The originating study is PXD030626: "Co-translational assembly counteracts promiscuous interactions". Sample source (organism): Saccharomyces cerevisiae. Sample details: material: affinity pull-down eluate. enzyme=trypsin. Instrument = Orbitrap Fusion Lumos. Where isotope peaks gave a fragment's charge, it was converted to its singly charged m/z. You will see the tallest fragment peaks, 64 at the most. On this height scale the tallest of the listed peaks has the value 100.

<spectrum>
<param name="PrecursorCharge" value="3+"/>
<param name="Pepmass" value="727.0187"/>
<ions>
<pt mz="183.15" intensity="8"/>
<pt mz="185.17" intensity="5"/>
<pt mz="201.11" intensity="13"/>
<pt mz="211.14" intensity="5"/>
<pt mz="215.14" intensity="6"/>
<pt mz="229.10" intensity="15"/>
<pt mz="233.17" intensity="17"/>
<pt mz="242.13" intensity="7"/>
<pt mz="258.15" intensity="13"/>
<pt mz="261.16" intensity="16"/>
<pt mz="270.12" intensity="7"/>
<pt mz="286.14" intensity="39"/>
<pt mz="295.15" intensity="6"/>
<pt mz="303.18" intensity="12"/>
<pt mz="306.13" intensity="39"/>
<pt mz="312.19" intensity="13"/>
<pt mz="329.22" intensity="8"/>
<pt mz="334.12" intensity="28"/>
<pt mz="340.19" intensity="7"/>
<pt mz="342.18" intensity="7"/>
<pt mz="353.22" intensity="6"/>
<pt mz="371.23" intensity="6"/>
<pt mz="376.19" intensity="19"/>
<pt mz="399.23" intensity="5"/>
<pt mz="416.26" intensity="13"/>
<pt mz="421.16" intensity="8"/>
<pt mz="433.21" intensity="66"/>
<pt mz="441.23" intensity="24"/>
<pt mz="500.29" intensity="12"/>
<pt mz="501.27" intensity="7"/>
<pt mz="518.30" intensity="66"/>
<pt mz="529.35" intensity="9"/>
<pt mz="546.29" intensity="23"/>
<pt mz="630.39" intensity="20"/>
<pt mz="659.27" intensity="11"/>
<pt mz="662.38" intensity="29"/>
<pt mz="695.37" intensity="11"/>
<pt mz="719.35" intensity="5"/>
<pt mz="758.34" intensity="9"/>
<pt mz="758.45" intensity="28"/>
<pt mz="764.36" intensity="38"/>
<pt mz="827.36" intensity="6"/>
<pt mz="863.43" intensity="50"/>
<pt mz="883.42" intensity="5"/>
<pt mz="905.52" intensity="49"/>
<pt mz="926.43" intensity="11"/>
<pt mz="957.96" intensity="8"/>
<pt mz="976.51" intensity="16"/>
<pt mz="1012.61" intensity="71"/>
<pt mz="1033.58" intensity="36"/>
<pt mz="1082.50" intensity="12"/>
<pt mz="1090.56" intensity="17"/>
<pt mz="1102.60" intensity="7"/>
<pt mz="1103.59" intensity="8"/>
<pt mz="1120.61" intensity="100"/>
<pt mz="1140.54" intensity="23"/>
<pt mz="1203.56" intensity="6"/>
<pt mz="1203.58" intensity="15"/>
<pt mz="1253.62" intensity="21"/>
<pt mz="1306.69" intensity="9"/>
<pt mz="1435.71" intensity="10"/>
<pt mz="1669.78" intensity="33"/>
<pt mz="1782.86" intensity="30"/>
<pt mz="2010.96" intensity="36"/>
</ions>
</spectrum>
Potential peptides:
1) PAPMISDDVYNIVMENKDK [secure, 99%]
Chemical formula: C94H151N23O32S2; Calculated monoisotopic mass: 2178.0337 Da; Matched intensity: 22%; Bonds covered: 9 of 18; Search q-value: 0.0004; From protein: Ribonucleoside-diphosphate reductase large chain 1 (RNR1, P21524); Species: Saccharomyces cerevisiae; Stretches of unproven order: P1-A2, P3-M4, S6-D8, M14-K19
What each peak is: [(863.43, "y7"), (764.36, "y6"), (2010.96, "y17"), (1669.78, "y14"), (1782.86, "y15"), (1253.62, "y10"), (1090.56, "y9"), (976.51, "y8"), (926.43, "b9"), (659.27, "PMISDD internal"), (342.18, "PMI internal"), (827.36, "b8"), (883.42, "y15-17^2")]